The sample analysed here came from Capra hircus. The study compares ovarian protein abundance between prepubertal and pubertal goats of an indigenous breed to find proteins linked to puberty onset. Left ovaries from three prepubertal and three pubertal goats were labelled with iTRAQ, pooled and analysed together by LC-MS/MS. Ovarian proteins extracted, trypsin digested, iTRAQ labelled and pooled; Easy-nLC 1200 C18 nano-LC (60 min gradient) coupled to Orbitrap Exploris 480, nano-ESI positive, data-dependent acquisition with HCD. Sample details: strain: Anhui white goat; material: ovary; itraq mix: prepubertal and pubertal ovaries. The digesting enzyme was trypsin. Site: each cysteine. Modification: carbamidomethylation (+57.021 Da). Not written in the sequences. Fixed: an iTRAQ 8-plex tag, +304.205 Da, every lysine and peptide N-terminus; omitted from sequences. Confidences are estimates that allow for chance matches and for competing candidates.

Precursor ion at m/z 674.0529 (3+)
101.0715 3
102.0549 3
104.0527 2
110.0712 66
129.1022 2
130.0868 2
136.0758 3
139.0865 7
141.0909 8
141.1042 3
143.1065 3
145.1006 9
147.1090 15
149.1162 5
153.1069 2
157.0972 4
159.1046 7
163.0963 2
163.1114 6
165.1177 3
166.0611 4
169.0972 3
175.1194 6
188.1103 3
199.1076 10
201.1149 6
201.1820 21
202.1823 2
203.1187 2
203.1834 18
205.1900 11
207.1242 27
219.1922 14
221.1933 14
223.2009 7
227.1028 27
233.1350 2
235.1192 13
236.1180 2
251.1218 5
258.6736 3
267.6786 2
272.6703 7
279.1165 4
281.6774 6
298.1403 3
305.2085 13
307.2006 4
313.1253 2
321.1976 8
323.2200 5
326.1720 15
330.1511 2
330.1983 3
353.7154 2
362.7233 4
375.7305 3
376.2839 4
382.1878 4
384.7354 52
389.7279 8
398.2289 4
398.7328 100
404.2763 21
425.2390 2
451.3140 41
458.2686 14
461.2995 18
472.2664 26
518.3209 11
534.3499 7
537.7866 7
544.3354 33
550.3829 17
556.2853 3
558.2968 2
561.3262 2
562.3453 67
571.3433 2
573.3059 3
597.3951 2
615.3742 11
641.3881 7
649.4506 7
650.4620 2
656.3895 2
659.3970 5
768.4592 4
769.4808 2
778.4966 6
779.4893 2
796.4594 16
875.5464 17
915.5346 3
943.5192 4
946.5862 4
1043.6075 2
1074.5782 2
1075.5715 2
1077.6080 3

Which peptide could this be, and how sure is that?
VGTPHFMAPEVVK
Conf.: 99%

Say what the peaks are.
b5(2+) at 398.7328, b3 at 562.3453, immonium H at 110.0712, y1 at 451.3140, b3-H2O at 544.3354, internal-PE at 227.1028, internal-PH-CO at 207.1242, b6(2+) at 472.2664, b1 at 404.2763, b2 at 461.2995, y2 at 550.3829, y5 at 875.5464, b5 at 796.4594, internal-PEV at 326.1720, tag ion at 305.2085, internal-PH at 235.1192, internal-TP at 199.1076, b5-H2O(2+) at 389.7279, a3 at 534.3499, y3 at 649.4506, b4-H2O at 641.3881, b7(2+) at 537.7866, y4 at 778.4966, internal-FM-CO at 251.1218, b4 at 659.3970, internal-FM at 279.1165, a5 at 768.4592, internal-PHF at 382.1878, b6 at 943.5192, y6 at 946.5862, a1 at 376.2839, b8(2+) at 573.3059, internal-APE at 298.1403, immonium E at 102.0549, internal-AP at 169.0972, a6 at 915.5346, y7 at 1077.6080, internal-PEVV at 425.2390, immonium M at 104.0527, b7 at 1074.5782

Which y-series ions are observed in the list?
y1, y2, y3, y4, y5, y6 and y7.

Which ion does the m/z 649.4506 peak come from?
The m/z 649.4506 peak is y3, meaning the last 3 residues (VVK), charge 1+.

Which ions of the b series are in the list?
b1, b2, b3, b4, b5, b6, b7 and b8.

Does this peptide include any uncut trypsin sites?
The peptide contains none.